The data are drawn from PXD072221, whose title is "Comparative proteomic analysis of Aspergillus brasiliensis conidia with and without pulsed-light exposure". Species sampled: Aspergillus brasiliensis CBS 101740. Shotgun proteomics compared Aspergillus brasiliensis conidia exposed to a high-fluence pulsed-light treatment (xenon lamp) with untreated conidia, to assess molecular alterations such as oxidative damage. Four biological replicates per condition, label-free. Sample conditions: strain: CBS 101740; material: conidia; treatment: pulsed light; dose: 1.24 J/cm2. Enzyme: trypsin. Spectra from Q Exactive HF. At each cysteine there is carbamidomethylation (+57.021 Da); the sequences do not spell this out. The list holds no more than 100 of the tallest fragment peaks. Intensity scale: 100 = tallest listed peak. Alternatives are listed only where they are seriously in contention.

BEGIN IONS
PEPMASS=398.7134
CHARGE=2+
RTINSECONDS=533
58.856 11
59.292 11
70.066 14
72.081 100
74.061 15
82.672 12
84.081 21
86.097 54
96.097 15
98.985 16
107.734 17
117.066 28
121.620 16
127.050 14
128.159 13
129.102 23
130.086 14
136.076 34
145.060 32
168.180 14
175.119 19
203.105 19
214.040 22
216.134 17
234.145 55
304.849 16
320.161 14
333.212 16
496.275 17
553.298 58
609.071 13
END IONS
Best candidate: GSVGYVSK (prob. 0.99)
Formula: C35H57N9O12
Theoretical neutral mass: 795.4127 Da
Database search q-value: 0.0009
Protein match: ATP citrate synthase (ASPBRDRAFT_113236, A0A1L9V0Q9)
Location: 200-207
Neutral mass: 795.412 Da
Ion assignments:
y2	234.145
y3	333.212
y4	496.275
y5	553.298
b2	145.060
y1-18	129.102
y1-17	130.086
b2-18	127.050
a2	117.066
a3	216.134
int(VGY)	320.161
Imm-V	72.081
Imm-K-17	84.081
Imm-Y	136.076